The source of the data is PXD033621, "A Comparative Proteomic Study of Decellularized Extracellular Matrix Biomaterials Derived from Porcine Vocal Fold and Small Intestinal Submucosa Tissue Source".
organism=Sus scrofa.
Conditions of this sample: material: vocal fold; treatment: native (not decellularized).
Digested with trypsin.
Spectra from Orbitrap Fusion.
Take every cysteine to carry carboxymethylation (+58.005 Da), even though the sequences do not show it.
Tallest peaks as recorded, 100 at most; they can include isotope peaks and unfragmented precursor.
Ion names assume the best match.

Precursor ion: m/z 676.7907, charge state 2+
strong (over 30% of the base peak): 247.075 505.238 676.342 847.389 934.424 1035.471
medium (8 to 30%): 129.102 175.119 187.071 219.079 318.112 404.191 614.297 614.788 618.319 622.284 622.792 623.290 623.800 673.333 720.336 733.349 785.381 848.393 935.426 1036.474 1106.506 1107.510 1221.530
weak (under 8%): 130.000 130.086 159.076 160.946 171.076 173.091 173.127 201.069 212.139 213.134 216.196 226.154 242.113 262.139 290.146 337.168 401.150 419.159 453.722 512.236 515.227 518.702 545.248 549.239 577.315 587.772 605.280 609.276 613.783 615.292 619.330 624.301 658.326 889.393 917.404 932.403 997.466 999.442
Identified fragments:
175.119 y1+
290.146 y2+
404.191 y3+
505.238 y4+
618.319 y5+
733.349 y6+
847.389 y7+
934.424 y8+
1035.471 y9+
1106.506 y10+
1221.530 y11+
247.075 b2+
318.112 b3+
419.159 b4+
917.404 y8-NH3+
545.248 y10-NH3++
401.150 b4-H2O+
219.079 a2+
159.076 int. DA-CO
173.091 int. AT
187.071 int. DA
848.393 y7+ isotope
935.426 y8+ isotope
1036.474 y9+ isotope
1107.510 y10+ isotope
Ranking:
- MDATSNDITNDR - 99%
Chemical formula: C51H85N17O24S; Calculated mass: 1351.5674 Da; Backbone bonds with an ion: 11 of 11; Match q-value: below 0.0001; Neutral mass: 1351.567 Da